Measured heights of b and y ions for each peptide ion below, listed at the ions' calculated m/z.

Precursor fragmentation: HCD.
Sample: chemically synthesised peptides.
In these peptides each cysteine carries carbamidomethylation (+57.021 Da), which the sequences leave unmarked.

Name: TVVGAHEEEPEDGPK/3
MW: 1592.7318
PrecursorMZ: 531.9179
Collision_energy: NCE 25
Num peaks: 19
147.11 1 y1
201.12 18 b2
244.17 1 y2
300.19 1 b3
301.19 2 y3
321.66 1 y6^2
416.21 1 y4
476.72 1 b9^2
525.25 1 b10^2
583.75 3 y10^2
619.27 1 y11^2
642.31 3 y6
647.78 15 y12^2
697.32 100 y13^2
746.85 4 y14^2
771.35 1 y7
900.39 1 y8
952.44 1 b9
1029.44 1 y9

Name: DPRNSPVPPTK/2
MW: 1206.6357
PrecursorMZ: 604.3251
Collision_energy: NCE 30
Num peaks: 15
147.11 1 y1
248.16 1 y2
334.16 1 b6^2
345.21 1 y3
383.70 1 b7^2
432.22 1 b8^2
442.27 13 y4
480.75 1 b9^2
546.81 100 y10^2
570.26 1 b5
638.39 1 y6
725.42 1 y7
766.38 3 b7
839.46 1 y8
863.44 1 b8

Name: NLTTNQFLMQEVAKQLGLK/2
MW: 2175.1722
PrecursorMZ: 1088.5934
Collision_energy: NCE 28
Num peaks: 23
147.11 6 y1
228.13 27 b2
317.22 44 y3
329.18 10 b3
430.30 37 y4
544.27 8 b5
558.36 32 y5
672.33 26 b6
686.46 24 y6
757.49 46 y7
819.40 26 b7
856.56 14 y8
873.98 14 y15^2
924.51 39 y16^2
932.48 15 b8
975.03 100 y17^2
985.60 28 y9
1031.57 14 y18^2
1063.52 8 b9
1113.66 45 y10
1244.70 66 y11
1504.86 34 y13
1632.91 8 y14